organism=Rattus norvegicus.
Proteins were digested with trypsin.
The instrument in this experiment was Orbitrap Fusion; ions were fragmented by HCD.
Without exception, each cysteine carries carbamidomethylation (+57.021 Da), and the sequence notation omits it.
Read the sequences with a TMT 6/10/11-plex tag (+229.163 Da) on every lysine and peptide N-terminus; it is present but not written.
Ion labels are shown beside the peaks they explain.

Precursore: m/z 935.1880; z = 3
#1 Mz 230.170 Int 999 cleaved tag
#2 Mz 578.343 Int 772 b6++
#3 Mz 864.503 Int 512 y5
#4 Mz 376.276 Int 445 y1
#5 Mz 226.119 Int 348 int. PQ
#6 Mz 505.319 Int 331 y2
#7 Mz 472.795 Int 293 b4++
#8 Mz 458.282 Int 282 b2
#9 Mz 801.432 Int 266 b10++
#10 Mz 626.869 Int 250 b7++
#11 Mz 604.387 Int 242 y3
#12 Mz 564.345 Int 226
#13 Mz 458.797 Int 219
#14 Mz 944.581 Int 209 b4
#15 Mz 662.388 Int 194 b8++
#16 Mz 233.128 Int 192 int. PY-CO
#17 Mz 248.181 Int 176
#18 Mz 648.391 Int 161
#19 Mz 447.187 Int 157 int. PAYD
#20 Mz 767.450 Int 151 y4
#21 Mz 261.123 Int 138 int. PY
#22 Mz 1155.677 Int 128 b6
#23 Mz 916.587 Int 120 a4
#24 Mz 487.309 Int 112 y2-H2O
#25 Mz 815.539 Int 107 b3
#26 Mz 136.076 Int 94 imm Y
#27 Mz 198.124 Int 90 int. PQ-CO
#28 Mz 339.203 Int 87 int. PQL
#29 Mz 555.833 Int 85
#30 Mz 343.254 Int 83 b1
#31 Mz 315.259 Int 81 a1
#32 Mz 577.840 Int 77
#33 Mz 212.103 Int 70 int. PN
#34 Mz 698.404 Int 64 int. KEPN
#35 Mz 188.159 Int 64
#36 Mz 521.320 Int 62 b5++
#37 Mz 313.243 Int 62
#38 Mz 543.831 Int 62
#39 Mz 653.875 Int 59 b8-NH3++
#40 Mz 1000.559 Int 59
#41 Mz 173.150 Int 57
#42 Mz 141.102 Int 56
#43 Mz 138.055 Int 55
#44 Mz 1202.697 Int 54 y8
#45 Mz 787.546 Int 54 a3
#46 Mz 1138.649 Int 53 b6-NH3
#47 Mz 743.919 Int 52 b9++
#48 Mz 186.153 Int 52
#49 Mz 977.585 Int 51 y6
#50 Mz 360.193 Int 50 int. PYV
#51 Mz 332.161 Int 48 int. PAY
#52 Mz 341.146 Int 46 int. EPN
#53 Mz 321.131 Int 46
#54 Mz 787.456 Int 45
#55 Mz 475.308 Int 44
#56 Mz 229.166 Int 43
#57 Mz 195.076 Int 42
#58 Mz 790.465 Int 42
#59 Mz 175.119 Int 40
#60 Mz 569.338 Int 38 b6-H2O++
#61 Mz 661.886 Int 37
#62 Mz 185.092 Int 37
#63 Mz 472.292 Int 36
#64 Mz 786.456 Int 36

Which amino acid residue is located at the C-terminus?
Lysine [K].

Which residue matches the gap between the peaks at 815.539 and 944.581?
Subtraction gives 129.042, which matches the residue mass of glutamate (E) (129.043).

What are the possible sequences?
  LDKEPNPAYDPQLPYVEK (99%)

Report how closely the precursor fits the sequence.
The mass error is +0.3 ppm, as the calculated m/z is 935.1877.

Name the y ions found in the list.
y1, y2, y3, y4, y5, y6 and y8.

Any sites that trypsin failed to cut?
Count: 1. Location: after K3.